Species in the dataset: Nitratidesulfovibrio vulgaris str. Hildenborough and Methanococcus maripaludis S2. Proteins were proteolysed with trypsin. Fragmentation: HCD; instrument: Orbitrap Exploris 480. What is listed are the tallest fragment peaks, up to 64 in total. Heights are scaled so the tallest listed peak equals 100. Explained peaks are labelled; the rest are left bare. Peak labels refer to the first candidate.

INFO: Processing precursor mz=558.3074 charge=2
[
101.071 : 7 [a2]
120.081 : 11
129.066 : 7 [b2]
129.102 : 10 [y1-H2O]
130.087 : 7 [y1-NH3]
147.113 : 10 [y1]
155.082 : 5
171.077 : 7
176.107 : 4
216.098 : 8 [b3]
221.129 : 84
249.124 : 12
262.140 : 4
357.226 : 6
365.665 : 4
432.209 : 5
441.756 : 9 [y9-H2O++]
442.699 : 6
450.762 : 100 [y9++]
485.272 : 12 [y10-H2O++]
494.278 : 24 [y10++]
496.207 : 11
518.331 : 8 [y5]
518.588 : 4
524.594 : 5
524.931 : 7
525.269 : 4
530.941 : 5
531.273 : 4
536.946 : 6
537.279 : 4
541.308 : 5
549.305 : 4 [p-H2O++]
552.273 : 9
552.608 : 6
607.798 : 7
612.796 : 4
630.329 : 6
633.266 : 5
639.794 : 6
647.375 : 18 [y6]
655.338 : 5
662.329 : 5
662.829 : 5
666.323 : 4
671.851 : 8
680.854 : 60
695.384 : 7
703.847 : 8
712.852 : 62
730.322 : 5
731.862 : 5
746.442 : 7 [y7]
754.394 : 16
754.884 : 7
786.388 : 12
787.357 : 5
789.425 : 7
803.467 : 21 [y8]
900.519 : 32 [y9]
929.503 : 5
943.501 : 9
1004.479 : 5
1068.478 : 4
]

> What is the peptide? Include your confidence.
GASPGVESGKVK
Match confidence: 99%

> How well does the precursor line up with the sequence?
By calculation the m/z is 558.3064, which means an error of +1.8 ppm.